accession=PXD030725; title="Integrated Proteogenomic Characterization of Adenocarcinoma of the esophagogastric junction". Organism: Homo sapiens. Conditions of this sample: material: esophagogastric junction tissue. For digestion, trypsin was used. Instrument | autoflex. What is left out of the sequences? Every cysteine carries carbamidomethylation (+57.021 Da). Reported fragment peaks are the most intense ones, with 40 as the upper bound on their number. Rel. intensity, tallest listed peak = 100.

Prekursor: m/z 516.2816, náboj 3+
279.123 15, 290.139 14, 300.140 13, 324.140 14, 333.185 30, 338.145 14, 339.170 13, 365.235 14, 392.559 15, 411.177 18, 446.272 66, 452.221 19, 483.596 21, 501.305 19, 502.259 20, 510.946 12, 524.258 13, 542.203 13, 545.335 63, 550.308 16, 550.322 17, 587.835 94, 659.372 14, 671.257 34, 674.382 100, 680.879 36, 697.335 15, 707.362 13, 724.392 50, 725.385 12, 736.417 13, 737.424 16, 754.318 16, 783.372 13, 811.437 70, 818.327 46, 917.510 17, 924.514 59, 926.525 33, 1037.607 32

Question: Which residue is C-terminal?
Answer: Arginine, symbol R.

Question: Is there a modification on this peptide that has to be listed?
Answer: The answer is no.

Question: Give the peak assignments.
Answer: 333.185 = y3, 446.272 = y4, 545.335 = y5, 674.382 = y6, 811.437 = y7, 924.514 = y8, 1037.607 = y9, 587.835 = y10^2+, 680.879 = y11^2+, 724.392 = y12^2+, 736.417 = b6, 411.177 = internal SWH, 524.258 = internal SWHL, 550.308 = internal WHLL

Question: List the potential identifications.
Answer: VSWHLLHEVLTGR
Probability correct: 99%

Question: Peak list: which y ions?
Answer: y3, y4, y5, y6, y7, y8, y9, y10, y11 and y12.

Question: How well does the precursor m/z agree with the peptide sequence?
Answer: m/z (calc) = 516.2878; error = -12.0 ppm.